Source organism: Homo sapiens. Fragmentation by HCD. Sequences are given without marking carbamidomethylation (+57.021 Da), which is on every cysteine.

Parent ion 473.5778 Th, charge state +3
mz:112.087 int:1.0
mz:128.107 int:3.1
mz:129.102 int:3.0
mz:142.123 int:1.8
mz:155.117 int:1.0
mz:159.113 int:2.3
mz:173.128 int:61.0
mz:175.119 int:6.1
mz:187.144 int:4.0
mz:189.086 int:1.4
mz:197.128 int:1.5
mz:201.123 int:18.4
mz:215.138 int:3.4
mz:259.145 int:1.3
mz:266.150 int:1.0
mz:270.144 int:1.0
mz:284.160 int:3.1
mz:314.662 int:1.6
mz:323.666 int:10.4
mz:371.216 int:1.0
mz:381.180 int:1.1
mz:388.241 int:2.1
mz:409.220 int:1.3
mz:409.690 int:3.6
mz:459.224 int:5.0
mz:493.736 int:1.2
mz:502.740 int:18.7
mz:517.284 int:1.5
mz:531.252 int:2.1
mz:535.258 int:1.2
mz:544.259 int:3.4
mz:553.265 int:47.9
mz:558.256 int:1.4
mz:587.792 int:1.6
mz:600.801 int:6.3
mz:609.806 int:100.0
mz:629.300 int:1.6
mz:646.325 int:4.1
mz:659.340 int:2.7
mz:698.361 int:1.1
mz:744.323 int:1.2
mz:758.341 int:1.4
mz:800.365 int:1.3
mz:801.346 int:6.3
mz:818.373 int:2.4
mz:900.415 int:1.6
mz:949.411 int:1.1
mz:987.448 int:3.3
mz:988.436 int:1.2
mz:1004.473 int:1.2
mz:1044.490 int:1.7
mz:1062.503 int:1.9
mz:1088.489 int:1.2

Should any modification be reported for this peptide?
No, none.

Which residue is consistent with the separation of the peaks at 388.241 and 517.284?
Peak-to-peak difference 129.043; matches glutamate (E), residue mass 129.043.

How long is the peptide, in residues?
Length: 13 residues.

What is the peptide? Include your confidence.
- TVITSVGDEEGRR | secure

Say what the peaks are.
y_11++ (609.806), a_2 (173.128), y_10++ (553.265), y_9++ (502.740), b_2 (201.123), y_5++ (323.666), y_11-H2O++ (600.801), y_7-NH3 (801.346), y_1 (175.119), y_8++ (459.224), y_5 (646.325), IT-CO internal (187.144), y_7++ (409.690), IT internal (215.138), y_10-H2O++ (544.259), y_9-NH3 (987.448), y_12++ (659.340), y_7 (818.373), y_3 (388.241), y_8-NH3 (900.415), y_5-H2O++ (314.662), y_5-NH3 (629.300), IT-H2O internal (197.128), y_4 (517.284), TS internal (189.086), y_4++ (259.145), y_7-H2O (800.365), y_9 (1004.473), y_9-H2O++ (493.736), y_6-NH3 (744.323), y_6++ (381.180), imm(R-NH3) (112.087), y_3-NH3 (371.216)

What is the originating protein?
Dickkopf-related protein 3 (DKK3, Q9UBP4), residues 131 to 143.

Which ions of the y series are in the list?
y1, y3, y4, y5, y6, y7, y8, y9, y10, y11 and y12.

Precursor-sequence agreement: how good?
With a calculated m/z of 473.5793, the error comes to -3.2 ppm.

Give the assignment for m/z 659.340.
At m/z 659.340: y_12++, corresponding to the last 12 residues (VITSVGDEEGRR), charge 2+.